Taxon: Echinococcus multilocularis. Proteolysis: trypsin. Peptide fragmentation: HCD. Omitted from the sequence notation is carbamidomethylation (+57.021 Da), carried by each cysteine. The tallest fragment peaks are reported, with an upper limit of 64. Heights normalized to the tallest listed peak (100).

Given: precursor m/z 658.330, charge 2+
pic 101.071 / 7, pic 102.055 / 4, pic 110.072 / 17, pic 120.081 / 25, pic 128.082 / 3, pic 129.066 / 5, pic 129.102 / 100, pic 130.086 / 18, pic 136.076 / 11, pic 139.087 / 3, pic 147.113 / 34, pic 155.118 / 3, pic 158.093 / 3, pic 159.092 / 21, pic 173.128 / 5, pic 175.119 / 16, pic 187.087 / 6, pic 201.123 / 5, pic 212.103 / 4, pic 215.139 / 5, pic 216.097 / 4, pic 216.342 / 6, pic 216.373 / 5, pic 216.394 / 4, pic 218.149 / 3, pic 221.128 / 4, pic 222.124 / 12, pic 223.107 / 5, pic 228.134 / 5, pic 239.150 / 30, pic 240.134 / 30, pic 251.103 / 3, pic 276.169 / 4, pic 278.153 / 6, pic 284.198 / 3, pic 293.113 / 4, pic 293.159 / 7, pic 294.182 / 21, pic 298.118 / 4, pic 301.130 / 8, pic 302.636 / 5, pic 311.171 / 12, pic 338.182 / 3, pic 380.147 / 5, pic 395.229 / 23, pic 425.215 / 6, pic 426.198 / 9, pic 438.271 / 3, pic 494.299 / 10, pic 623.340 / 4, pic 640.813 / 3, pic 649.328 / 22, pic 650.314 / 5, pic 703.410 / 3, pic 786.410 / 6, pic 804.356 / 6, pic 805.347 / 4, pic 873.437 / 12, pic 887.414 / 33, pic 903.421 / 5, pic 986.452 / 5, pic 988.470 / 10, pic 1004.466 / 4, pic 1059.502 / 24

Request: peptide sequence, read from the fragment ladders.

The precursor has m/z 658.330 and charge 2+, which gives a neutral mass of 1314.645 Da.

For the y series, read from the C-terminus and start from water plus a proton (19.018):
y1 147.113: +128.095 = K
y2 294.182: +147.069 = F
y3 395.229: +101.047 = T
y4 494.299: +99.070 = V
y5 623.340: +129.041 = E
y6 786.410: +163.070 = Y
y7 873.437: +87.027 = S
y8 988.470: +115.033 = D
y9 1059.502: +71.032 = A
What remains between the final y ion and the whole peptide (MH+)? 256.15 = a gap that could be K + Q

These singly charged ions give only part of the sequence: [256.15]ADSYEVTFK.

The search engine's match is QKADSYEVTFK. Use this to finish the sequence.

QK accounts for the 256.15 gap (calc. 256.154).
Its calculated mass is 1314.646 Da, and the precursor gives 1314.645.

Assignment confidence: secure
Annotated peaks: {"147.11": "y1", "294.18": "y2", "395.23": "y3", "494.30": "y4", "623.34": "y5", "786.41": "y6", "873.44": "y7", "988.47": "y8", "1059.50": "y9", "129.10": "y1-H2O", "130.09": "y1-NH3", "276.17": "y2-H2O", "239.15": "b2-H2O", "240.13": "b2-NH3", "311.17": "b3-NH3", "425.22": "b4-H2O", "426.20": "b4-NH3", "804.36": "b7-H2O", "805.35": "b7-NH3", "903.42": "b8-H2O", "1004.47": "b9-H2O", "101.07": "a1", "649.33": "precursor-H2O++", "173.13": "internal VT-CO", "201.12": "internal VT", "223.11": "internal SY-CO", "251.10": "internal SY", "293.11": "internal YE", "380.15": "internal SYE", "102.06": "immonium E", "120.08": "immonium F", "136.08": "immonium Y"}